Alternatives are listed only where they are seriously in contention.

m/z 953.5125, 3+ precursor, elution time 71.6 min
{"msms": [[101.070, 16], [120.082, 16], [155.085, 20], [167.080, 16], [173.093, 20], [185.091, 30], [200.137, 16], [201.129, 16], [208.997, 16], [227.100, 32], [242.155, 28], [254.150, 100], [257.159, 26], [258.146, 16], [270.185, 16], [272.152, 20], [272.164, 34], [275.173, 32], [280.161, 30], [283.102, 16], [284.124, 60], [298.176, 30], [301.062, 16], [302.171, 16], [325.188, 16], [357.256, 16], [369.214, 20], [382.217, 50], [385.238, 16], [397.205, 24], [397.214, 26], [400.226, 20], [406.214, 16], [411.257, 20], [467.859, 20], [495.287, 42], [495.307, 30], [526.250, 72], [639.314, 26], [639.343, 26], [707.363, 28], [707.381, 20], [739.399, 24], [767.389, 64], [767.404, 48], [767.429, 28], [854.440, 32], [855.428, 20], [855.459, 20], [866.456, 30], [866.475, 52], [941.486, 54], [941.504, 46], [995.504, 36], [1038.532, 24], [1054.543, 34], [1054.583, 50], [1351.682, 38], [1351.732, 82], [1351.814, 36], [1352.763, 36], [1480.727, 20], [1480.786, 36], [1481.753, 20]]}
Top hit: ATVIGAPEGLEIQVEPSILSFTSLMQK
Reliability: near certain, 99%
Modified residues: none
Formula: C128H212N30O41S
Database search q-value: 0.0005
Order not shown by the fragments: A1-T2, G5-E8, G9-E11, I12-V14, P16-I18, T22-L24, Q26-K27
Annotated peaks: 254.150: b3-H2O+, 1351.732: y12+, 526.250: internal PEGLE, 284.124: internal PEG, 941.486: y8+, 495.287: b6-H2O+, 1480.786: y13+, 272.164: b3+, 1054.543: y9+, 275.173: y2+, 854.440: y7+, 298.176: internal PSI, 242.155: internal IGA, 257.159: y2-H2O+, 397.214: internal PEGL, 639.343: internal PEGLEI, 739.399: b8+, 1038.532: b11+, 155.085: b2-H2O+, 173.093: b2+, 411.257: internal PSIL, 707.381: y6+, 101.070: imm Q, 120.082: imm F, 258.146: y2-NH3+, 270.185: internal VIG, 302.171: internal TSL, 357.256: a4+, 385.238: b4+, 406.214: y3+

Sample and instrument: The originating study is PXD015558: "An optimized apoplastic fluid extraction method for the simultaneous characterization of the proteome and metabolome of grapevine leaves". The sample under study is from Vitis vinifera. The study optimises a vacuum-infiltration-centrifugation method to extract apoplastic fluid from grapevine leaves for simultaneous proteome and metabolome profiling. Two cultivars, Trincadeira and Regent, were sampled from clonal plants. Proteins were fractionated by 1D gel and digested in-gel. The sample: material: leaf apoplastic fluid; extract: apoplastic proteins, methanol/ammonium acetate precipitated, in-gel trypsin digest. Peptides were generated by digestion with trypsin. Instrument: TripleTOF 6600.